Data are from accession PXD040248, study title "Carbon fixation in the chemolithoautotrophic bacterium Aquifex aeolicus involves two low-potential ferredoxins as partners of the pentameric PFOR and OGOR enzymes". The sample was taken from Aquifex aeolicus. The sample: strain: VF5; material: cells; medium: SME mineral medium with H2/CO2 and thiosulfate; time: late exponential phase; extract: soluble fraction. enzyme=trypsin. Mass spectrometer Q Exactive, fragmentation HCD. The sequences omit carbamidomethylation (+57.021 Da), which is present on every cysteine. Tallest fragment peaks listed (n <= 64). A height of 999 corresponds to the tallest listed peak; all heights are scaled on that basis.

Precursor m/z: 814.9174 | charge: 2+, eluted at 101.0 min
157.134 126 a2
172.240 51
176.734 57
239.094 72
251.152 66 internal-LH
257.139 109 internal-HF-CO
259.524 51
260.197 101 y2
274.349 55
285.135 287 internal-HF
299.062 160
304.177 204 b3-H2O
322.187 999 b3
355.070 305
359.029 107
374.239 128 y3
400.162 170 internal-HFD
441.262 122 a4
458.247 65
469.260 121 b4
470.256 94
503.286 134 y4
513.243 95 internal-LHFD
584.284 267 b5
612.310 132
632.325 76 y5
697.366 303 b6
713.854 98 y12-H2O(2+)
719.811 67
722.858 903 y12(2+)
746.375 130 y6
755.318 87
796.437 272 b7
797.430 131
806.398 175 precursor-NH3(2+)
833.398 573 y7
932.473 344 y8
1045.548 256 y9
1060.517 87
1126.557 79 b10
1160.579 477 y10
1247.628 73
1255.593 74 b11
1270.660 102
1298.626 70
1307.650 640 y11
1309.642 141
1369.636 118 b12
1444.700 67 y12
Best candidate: ALHFDLVSNEENLK, secure
Mods: none | Chemical formula: C72H113N19O24 | Calculated monoisotopic mass: 1627.8206 Da | Error: -0.2 ppm | Explained intensity: 80% | From protein: 5-methyltetrahydropteroyltriglutamate--homocysteine methyltransferase (metE, O67606) | Position in protein: 264-277 | Species: Aquifex aeolicus | Observed mass: 1627.820 Da | Stretches of unproven order: A1-L2, L13-K14